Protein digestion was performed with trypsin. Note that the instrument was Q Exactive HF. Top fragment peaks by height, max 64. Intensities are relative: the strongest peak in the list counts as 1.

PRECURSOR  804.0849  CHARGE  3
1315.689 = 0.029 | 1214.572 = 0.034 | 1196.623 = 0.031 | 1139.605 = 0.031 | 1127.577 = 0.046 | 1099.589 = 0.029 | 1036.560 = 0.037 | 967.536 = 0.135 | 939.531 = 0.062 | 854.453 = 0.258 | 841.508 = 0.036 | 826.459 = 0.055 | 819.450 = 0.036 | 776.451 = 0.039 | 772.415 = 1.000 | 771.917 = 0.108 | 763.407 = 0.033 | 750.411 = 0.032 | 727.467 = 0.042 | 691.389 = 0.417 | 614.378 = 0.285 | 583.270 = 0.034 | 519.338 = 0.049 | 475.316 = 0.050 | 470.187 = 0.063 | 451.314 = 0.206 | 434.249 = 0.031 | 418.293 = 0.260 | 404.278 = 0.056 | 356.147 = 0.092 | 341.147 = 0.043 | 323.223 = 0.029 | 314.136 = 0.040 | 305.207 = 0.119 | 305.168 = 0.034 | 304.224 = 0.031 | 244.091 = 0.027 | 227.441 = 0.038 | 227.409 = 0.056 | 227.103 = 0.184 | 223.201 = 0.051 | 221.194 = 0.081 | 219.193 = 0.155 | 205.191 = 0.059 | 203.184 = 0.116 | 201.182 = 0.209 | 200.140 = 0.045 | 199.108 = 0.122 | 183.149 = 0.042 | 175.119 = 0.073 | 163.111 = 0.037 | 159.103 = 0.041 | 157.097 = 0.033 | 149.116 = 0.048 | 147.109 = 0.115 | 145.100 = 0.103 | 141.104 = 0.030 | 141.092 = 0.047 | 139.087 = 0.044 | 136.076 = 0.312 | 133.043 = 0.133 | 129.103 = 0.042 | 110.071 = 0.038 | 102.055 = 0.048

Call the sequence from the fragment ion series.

The precursor, m/z 804.0849 with charge state 3+, has neutral mass 2409.233 Da.

We read the y series from the C-terminus, starting from water plus a proton (19.018):
y1 451.314: +432.296 = K(+304.21)
y2 614.378: +163.064 = Y
y3 727.467: +113.089 = L/I
y4 841.508: +114.041 = N
y6 1099.589: +258.081 = a gap consistent with E + E
y7 1196.623: +97.034 = P
Delta mass, final y ion to intact peptide (MH+): 1213.62 = a gap that this step does not resolve

From a start of one proton (1.007), the b ions read from the N-terminal end:
b1 418.293: +417.286 = L/I with the terminal +304.21
b2 519.338: +101.045 = T
b4 691.389: +172.051 = maybe D + G; order not shown
b5 854.453: +163.064 = Y
b6 967.536: +113.083 = L/I
b7 1127.577: +160.041 = C(+57.02)

Given the precursor mass, the b ion at 1127.577 and the y ion at 1196.623 break bonds that are 87.05 apart: S

These steps get as far as (+304.21)-LT<gap 172.051>YLC(+57.02)SP<gap 258.081>NLYK(+304.21), leaving the gaps open. L = Leu or Ile.

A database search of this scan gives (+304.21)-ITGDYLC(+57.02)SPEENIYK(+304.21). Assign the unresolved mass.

GD accounts for the 172.051 gap (calc. 172.048).
EE accounts for the 258.081 gap (calc. 258.085).
Calculated mass 2409.235 Da; observed 2409.233 Da.

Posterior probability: 99%
Assigned peaks:
imm E 102.055
imm C(cam) 133.043
imm Y 136.076
internal PEE 356.147
b1 418.293
y1 451.314
internal PEEN 470.187
b2 519.338
internal PEENI 583.270
y2 614.378
b4 691.389
y3 727.467
a5 826.459
y4 841.508
b5 854.453
b6 967.536
y6 1099.589
b7 1127.577
y7 1196.623